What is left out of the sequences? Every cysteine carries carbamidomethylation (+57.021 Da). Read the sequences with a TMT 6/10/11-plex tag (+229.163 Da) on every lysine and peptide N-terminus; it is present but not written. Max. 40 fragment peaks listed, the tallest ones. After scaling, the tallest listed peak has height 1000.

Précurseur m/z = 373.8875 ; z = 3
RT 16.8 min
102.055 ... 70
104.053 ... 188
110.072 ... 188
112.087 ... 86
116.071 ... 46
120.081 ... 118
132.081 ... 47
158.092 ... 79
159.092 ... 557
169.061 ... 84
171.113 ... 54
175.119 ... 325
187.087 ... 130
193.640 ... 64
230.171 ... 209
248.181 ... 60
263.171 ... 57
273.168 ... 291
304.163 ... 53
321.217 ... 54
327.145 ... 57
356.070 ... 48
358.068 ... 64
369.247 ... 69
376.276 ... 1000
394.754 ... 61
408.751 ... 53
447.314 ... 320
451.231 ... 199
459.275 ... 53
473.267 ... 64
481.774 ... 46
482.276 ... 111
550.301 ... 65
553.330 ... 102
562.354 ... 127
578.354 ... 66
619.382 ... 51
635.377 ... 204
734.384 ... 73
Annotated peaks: y1 +R (175.119), y2 +E (304.163), y3 +F (451.231), y4 +V (550.301), y6 +PS (734.384), b1++ +R (193.640), b5++ (408.751), b6++ +E (473.267), y1-NH3 (158.092), b3-NH3 (553.330), E immonium (102.055), R-NH3 immonium (112.087), F immonium (120.081), cleaved tag (230.171)
Likeliest peptide: RPSVFER (99%)
Monoisotopic mass: 1118.6399 Da
Precursor error: +0.7 ppm
Backbone bonds with an ion: 5 of 6
Neutral mass: 1118.641 Da
Order not fixed by the main ion series: P2-S3

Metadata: Species: Rattus norvegicus. Recorded for this sample: material: adenohypophysis; multiplexed conditions: negative control and GnRH (gonadorelin) treated. Digestion enzyme: trypsin. MS2 spectra: HCD, acquired on Q Exactive HF.